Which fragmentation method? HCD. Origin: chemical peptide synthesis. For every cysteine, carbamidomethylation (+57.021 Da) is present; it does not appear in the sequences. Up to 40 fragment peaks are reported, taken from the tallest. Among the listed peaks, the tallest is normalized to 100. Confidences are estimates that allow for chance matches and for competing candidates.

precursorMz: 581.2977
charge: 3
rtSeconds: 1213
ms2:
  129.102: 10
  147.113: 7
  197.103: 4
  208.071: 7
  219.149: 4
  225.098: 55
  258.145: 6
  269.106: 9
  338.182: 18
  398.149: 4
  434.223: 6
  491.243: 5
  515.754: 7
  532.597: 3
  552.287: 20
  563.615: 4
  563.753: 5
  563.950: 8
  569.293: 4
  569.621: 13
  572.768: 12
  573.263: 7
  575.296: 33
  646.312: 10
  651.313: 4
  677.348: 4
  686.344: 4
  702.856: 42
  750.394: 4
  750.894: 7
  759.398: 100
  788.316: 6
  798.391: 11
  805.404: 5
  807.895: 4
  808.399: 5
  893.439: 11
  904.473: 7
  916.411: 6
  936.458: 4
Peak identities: {"y1": 147.113, "y4": 434.223, "y10^2": 646.312, "y11^2": 702.856, "y12^2": 759.398, "y13^3": 552.287, "b2": 225.098, "b3": 338.182, "b13^2": 798.391, "y1-18": 129.102, "y2-18": 258.145, "y12-18^2": 750.394, "a2": 197.103, "p-18^3": 575.296, "y12-18^2 iso1": 750.894}
Putative peptide: SHLLCYRQIHTGEK
Assignment confidence: 90%
Molecular formula: C75H120N24O22S
Calculated monoisotopic mass: 1740.8730 Da
Precursor mass error: -1.0 ppm
Bond coverage: 6 of 13
Precursor neutral mass: 1740.871 Da
Order not fixed by the main ion series: C5-H10, T11-E13